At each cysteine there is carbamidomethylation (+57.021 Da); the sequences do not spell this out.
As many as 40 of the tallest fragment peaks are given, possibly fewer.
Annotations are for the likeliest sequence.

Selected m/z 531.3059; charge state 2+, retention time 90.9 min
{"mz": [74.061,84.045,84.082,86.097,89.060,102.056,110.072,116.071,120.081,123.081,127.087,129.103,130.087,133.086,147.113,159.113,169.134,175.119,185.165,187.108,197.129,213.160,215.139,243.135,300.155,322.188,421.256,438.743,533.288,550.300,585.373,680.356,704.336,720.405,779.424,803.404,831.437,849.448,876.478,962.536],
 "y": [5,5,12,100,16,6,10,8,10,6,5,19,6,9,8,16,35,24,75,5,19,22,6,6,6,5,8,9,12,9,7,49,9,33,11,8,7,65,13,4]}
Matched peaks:
84.045  immonium E-H2O
86.097  immonium L/I
102.056  immonium E
120.081  immonium F
175.119  y1
185.165  a2
213.160  b2
215.139  internal-IE-CO
243.135  internal-IE
300.155  internal-IEG
322.188  y2
421.256  y3
550.300  y4
720.405  y6
831.437  y7-H2O
849.448  y7
962.536  y8
First choice: VIEGIEVFR (confidence 99%)
Monoisotopic mass: 1060.5917 Da | Precursor error: +5.2 ppm | Share of listed intensity explained: 57% | Bonds covered: 7 of 8 | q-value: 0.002 | Residues whose order the peaks leave open: G4-I5

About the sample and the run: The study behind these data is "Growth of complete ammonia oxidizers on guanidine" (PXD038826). This sample is of Candidatus Nitrospira inopinata origin. Digestion protease: trypsin. Run on Q Exactive HF, fragmented with HCD.